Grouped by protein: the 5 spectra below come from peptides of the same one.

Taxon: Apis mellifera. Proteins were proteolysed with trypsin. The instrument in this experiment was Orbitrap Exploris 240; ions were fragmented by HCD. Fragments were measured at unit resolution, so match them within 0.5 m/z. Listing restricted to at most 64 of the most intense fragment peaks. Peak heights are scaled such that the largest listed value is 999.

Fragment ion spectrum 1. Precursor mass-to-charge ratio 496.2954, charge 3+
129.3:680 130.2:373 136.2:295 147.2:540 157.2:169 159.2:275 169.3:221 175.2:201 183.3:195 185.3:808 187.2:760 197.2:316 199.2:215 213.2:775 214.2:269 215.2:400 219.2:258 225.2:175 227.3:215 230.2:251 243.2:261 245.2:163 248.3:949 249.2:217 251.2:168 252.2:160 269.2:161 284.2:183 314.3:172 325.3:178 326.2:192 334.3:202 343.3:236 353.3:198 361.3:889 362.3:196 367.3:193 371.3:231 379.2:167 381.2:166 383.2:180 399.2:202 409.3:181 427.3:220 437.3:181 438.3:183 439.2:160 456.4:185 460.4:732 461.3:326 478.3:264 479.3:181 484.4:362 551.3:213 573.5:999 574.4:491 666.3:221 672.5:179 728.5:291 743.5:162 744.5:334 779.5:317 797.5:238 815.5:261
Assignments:
* 147.2 = y1 +K
* 248.3 = y2 +T
* 361.3 = y3 +L
* 460.4 = y4 +V
* 573.5 = y5 +L
* 672.5 = y6 +V
* 371.3 = b3 +KIE
* 484.4 = b4 +I
* 728.5 = b6 +ED
* 815.5 = b7 +S
* 129.3 = y1-H2O
* 230.2 = y2-H2O
* 225.2 = b2-NH3
* 353.3 = b3-H2O
* 797.5 = b7-H2O
* 456.4 = a4
* 343.3 = a3 or y3-H2O
* 362.3 = y3 isotope
* 574.4 = y5 isotope
Ranking: {"KIEIEDSVLVLTK": "99%"}

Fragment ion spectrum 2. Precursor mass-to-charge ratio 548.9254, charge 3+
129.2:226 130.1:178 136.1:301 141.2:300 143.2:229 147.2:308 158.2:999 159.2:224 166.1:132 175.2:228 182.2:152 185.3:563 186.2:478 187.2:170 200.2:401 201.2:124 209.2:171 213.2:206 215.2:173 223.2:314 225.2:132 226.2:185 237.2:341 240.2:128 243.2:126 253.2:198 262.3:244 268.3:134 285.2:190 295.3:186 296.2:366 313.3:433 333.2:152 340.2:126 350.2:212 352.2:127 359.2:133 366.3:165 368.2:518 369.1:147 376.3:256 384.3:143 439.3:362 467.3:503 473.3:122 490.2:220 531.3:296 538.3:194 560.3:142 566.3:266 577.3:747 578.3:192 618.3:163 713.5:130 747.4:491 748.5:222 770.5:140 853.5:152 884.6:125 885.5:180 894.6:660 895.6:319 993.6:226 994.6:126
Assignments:
* 147.2 = y1 +K
* 262.3 = y2 +D
* 376.3 = y3 +N
* 490.2 = y4 +N
* 577.3 = y5 +S
* 747.4 = y7 +GI
* 894.6 = y8 +F
* 993.6 = y9 +V
* 285.2 = b3 +NAV
* 359.2 = y3-NH3
* 473.3 = y4-NH3
* 560.3 = y5-NH3
* 158.2 = a2
* 748.5 = y7 isotope
* 895.6 = y8 isotope
* 994.6 = y9 isotope
Ranking: {"NAVDDHVFGISNNDK": "99%"}

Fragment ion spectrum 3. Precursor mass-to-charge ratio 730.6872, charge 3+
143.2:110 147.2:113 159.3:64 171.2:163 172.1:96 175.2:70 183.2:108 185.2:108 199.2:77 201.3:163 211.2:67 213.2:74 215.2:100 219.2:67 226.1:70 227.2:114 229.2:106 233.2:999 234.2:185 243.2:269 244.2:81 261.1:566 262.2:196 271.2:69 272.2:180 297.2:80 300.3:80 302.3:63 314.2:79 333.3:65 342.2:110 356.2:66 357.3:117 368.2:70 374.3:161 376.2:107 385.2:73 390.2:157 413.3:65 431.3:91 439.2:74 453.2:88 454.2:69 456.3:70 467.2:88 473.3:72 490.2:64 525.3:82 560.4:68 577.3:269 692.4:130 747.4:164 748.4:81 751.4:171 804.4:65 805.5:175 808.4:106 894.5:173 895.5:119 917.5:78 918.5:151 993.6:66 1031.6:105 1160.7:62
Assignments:
* 147.2 = y1 +K
* 262.2 = y2 +D
* 376.2 = y3 +N
* 490.2 = y4 +N
* 577.3 = y5 +S
* 747.4 = y7 +GI
* 374.3 = y7^2+
* 894.5 = y8 +F
* 993.6 = y9 +V
* 261.1 = b2 +FL
* 390.2 = b3 +E
* 560.4 = y5-NH3
* 243.2 = b2-H2O
* 233.2 = a2
* 917.5 = a9
* 748.4 = y7 isotope
* 895.5 = y8 isotope
Ranking: {"FLEVGNAVDDHVFGISNNDK": "99%"}

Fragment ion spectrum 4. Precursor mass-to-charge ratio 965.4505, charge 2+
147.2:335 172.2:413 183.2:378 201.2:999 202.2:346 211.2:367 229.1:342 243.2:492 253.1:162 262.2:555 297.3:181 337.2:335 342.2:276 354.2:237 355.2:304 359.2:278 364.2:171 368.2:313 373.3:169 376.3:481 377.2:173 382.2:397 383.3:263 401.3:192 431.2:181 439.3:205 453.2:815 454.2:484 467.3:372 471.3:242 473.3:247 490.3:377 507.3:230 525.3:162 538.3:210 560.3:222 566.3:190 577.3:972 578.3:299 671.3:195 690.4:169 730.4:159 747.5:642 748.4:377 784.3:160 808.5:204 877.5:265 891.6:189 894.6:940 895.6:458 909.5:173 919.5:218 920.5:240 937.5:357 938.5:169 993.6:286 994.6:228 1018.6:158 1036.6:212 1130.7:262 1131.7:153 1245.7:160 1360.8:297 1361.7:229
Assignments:
* 147.2 = y1 +K
* 262.2 = y2 +D
* 376.3 = y3 +N
* 490.3 = y4 +N
* 577.3 = y5 +S
* 690.4 = y6 +I
* 747.5 = y7 +G
* 894.6 = y8 +F
* 993.6 = y9 +V
* 1130.7 = y10 +H
* 1245.7 = y11 +D
* 1360.8 = y12 +D
* 229.1 = b2 +EV
* 471.3 = b5 +GNA
* 937.5 = b9
* 1036.6 = b10 +V
* 359.2 = y3-NH3
* 473.3 = y4-NH3
* 560.3 = y5-NH3
* 877.5 = y8-NH3
* 211.2 = b2-H2O
* 382.2 = b4-H2O
* 453.2 = b5-H2O
* 919.5 = b9-H2O
* 920.5 = b9-NH3
* 1018.6 = b10-H2O
* 201.2 = a2
* 909.5 = a9
* 730.4 = y7-NH3 or y13^2+
* 377.2 = y3 isotope
* 578.3 = y5 isotope
* 748.4 = y7 isotope
* 895.6 = y8 isotope
* 938.5 = b9 isotope
* 994.6 = y9 isotope
* 1131.7 = y10 isotope
* 1361.7 = y12 isotope
Ranking: {"EVGNAVDDHVFGISNNDK": "99%"}

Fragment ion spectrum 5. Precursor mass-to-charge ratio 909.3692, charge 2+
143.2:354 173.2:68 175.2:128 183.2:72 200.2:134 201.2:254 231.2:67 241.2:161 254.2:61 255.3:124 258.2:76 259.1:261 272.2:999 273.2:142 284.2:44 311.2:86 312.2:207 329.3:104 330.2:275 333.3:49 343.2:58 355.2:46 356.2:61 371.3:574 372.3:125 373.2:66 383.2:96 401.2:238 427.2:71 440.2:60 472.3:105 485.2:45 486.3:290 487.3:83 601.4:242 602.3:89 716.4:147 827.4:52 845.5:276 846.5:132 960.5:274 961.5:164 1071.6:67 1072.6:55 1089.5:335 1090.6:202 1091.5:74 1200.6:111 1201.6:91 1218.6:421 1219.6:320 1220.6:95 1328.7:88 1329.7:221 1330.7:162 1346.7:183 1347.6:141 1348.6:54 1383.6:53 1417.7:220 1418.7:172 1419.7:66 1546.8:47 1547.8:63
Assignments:
* 175.2 = y1 +R
* 371.3 = y3 +VP
* 486.3 = y4 +D
* 601.4 = y5 +D
* 716.4 = y6 +D
* 845.5 = y7 +E
* 960.5 = y8 +D
* 1089.5 = y9 +E
* 1218.6 = y10 +E
* 1346.7 = y11 +Q
* 1417.7 = y12 +A
* 143.2 = b2 +AA
* 401.2 = b4 +EE
* 472.3 = b5 +A
* 255.3 = y2-NH3
* 827.4 = y7-H2O
* 1071.6 = y9-H2O
* 1328.7 = y11-H2O
* 1329.7 = y11-NH3
* 383.2 = b4-H2O
* 272.2 = y2 or b3
* 1200.6 = y10-H2O or b11-NH3
* 372.3 = y3 isotope
* 487.3 = y4 isotope
* 602.3 = y5 isotope
* 846.5 = y7 isotope
* 961.5 = y8 isotope
* 1090.6 = y9 isotope
* 1219.6 = y10 isotope
* 1330.7 = y11-NH3 isotope
* 1347.6 = y11 isotope
* 1418.7 = y12 isotope
Ranking: {"AAEEAQEEDEDDDVPR": "99%"}

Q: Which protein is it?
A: Protein disulfide-isomerase (LOC551435, A0A7M7SQD3).

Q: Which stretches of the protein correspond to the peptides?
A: KIEIEDSVLVLTK (20-32), FLEVGNAVDDHVFGISNNDK (170-189), EVGNAVDDHVFGISNNDK (172-189), NAVDDHVFGISNNDK (175-189), AAEEAQEEDEDDDVPR (476-491).

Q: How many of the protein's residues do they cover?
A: Residues covered: 49; residues in the protein: 495; coverage: 10%.